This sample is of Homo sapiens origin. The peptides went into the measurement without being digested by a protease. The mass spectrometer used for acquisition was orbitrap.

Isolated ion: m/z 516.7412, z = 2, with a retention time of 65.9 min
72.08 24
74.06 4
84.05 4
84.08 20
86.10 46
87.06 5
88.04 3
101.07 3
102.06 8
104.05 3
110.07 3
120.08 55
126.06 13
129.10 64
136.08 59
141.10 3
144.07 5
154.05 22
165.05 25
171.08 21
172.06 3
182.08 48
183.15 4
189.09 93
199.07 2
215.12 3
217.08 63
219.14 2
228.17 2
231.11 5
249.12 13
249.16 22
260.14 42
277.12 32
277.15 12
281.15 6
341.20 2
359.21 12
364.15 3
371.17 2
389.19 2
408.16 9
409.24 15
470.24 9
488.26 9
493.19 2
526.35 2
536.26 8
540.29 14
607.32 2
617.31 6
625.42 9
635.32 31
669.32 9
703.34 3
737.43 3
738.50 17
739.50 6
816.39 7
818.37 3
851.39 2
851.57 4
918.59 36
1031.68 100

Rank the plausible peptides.
SEFEMKVY (secure, 99%)

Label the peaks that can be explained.
182.08 = y1 | 281.15 = y2 | 409.24 = y3 | 540.29 = y4 | 669.32 = y5 | 816.39 = y6 | 217.08 = b2 | 364.15 = b3 | 493.19 = b4 | 851.39 = b7 | 199.07 = b2-H2O | 189.09 = a2 | 359.21 = internal MKV | 371.17 = internal EMK-H2O | 389.19 = internal EMK | 408.16 = internal FEM | 488.26 = internal EMKV | 72.08 = V immonium | 84.05 = E-H2O immonium | 84.08 = K-NH3 immonium | 102.06 = E immonium | 104.05 = M immonium | 120.08 = F immonium | 136.08 = Y immonium

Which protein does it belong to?
UPF0669 protein C6orf120 (C6orf120, Q7Z4R8), residues 127 to 134.

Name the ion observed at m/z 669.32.
It is y5 at m/z 669.32: the last 5 residues (EMKVY), charge 1+.

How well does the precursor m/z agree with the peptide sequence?
Since the calculated m/z is 516.7390, the error works out to +4.3 ppm.

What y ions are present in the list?
y1, y2, y3, y4, y5 and y6.